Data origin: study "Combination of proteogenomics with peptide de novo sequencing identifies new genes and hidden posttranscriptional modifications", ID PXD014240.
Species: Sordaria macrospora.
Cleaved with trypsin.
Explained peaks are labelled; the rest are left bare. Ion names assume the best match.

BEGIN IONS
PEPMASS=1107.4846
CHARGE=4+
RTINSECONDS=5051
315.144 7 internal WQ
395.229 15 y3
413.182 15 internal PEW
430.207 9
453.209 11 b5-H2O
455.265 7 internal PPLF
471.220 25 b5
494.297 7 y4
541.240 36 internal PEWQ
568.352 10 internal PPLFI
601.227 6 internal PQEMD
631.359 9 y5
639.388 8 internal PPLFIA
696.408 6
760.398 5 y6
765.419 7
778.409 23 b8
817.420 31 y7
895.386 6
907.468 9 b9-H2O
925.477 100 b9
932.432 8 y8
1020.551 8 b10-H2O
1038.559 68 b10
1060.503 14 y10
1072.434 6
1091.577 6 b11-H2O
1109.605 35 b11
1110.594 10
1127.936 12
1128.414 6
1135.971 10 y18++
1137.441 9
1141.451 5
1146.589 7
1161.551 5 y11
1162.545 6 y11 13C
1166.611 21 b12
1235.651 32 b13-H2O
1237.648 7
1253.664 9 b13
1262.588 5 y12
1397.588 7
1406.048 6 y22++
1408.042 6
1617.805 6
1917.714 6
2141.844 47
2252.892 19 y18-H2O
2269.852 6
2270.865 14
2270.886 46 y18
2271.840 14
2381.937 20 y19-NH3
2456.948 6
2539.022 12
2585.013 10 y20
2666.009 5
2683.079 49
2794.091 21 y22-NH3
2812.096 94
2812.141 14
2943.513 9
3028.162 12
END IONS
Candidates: {"SPGTQPPLFIAGSFSEPEWQPQEMDC(gsh)TTGADGEHVFTK": "medium, 80%"}